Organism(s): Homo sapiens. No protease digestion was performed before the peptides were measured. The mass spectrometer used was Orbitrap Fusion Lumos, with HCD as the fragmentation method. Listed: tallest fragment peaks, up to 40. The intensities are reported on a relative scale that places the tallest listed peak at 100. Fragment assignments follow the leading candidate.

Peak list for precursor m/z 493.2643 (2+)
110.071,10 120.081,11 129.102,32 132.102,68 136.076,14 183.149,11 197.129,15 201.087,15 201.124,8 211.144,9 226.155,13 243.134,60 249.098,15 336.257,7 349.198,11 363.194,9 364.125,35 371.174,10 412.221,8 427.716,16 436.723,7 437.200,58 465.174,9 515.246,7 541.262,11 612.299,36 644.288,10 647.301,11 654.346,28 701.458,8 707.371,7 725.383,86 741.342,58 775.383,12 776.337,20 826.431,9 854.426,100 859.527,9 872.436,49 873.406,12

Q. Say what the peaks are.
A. 132.10 is y1, 775.38 is y7, 872.44 is y8, 436.72 is y8(2+), 211.14 is b2, 654.35 is b6, 725.38 is b7, 363.19 is b7(2+), 854.43 is b8, 427.72 is b8(2+), 243.13 is y2-H2O, 707.37 is b7-H2O, 183.15 is a2, 826.43 is a8, 201.09 is internal EA, 226.16 is internal PK, 412.22 is internal PKGE, 541.26 is internal PKGEE, 612.30 is internal PKGEEA

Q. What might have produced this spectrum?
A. LPKGEEAEL
Estimated confidence: very high, 98%
Other contenders: n/a

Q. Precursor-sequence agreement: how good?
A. m/z (calc) = 493.2637; error = +1.3 ppm.

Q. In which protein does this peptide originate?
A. FERM domain-containing protein 4A (FRMD4A, Q9P2Q2), residues 454 to 462.